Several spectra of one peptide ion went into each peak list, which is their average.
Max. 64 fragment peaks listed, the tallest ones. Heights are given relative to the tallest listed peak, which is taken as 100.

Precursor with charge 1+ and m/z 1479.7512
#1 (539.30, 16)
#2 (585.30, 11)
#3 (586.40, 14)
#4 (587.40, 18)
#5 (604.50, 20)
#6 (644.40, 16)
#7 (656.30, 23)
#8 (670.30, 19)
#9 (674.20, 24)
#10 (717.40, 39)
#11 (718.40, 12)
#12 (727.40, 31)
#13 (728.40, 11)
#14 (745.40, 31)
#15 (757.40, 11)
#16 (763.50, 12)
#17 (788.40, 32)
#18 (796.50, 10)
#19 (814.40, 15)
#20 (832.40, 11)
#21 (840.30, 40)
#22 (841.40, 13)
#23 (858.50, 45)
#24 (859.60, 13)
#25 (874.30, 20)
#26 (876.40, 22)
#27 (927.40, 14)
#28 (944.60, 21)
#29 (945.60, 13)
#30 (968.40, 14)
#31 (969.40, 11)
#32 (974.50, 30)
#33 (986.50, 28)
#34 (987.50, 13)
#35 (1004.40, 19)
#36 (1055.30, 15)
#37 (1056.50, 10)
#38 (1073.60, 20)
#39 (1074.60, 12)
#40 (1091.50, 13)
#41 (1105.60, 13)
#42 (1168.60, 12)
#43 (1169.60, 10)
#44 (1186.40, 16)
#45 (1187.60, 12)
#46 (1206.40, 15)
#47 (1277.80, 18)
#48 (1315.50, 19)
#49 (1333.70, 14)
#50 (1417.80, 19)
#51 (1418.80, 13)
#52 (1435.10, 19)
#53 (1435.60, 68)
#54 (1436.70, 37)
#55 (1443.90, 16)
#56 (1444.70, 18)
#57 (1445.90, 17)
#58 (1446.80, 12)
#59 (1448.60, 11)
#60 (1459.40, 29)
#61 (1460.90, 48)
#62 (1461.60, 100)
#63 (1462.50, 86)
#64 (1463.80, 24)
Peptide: TTATMWALQSIEK
Estimated probability: 99%
Close rivals: n/a
Modifications: none; Intensity explained: 32%
Labelled peaks:
#1 (539.30, 16) <?>
#2 (585.30, 11) <?>
#3 (586.40, 14) <?>
#4 (587.40, 18) <?>
#5 (604.50, 20) <?>
#6 (644.40, 16) <?>
#7 (656.30, 23) <?>
#8 (670.30, 19) <?>
#9 (674.20, 24) <b6-H2O>
#10 (717.40, 39) <y6>
#11 (718.40, 12) <y6 isotope>
#12 (727.40, 31) <?>
#13 (728.40, 11) <?>
#14 (745.40, 31) <b7-H2O>
#15 (757.40, 11) <?>
#16 (763.50, 12) <?>
#17 (788.40, 32) <y7>
#18 (796.50, 10) <?>
#19 (814.40, 15) <?>
#20 (832.40, 11) <?>
#21 (840.30, 40) <?>
#22 (841.40, 13) <?>
#23 (858.50, 45) <b8-H2O>
#24 (859.60, 13) <b8-H2O isotope>
#25 (874.30, 20) <?>
#26 (876.40, 22) <b8>
#27 (927.40, 14) <?>
#28 (944.60, 21) <?>
#29 (945.60, 13) <?>
#30 (968.40, 14) <?>
#31 (969.40, 11) <?>
#32 (974.50, 30) <y8>
#33 (986.50, 28) <b9-H2O>
#34 (987.50, 13) <b9-H2O isotope>
#35 (1004.40, 19) <b9>
#36 (1055.30, 15) <?>
#37 (1056.50, 10) <?>
#38 (1073.60, 20) <?>
#39 (1074.60, 12) <?>
#40 (1091.50, 13) <b10>
#41 (1105.60, 13) <y9>
#42 (1168.60, 12) <?>
#43 (1169.60, 10) <?>
#44 (1186.40, 16) <?>
#45 (1187.60, 12) <?>
#46 (1206.40, 15) <?>
#47 (1277.80, 18) <?>
#48 (1315.50, 19) <?>
#49 (1333.70, 14) <b12>
#50 (1417.80, 19) <?>
#51 (1418.80, 13) <?>
#52 (1435.10, 19) <?>
#53 (1435.60, 68) <?>
#54 (1436.70, 37) <?>
#55 (1443.90, 16) <?>
#56 (1444.70, 18) <?>
#57 (1445.90, 17) <?>
#58 (1446.80, 12) <?>
#59 (1448.60, 11) <?>
#60 (1459.40, 29) <?>
#61 (1460.90, 48) <?>
#62 (1461.60, 100) <prec-H2O>
#63 (1462.50, 86) <?>
#64 (1463.80, 24) <?>

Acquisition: Species sampled: Rattus norvegicus. Acquired with CID fragmentation. The fragment scans are low resolution (about ±0.5 m/z).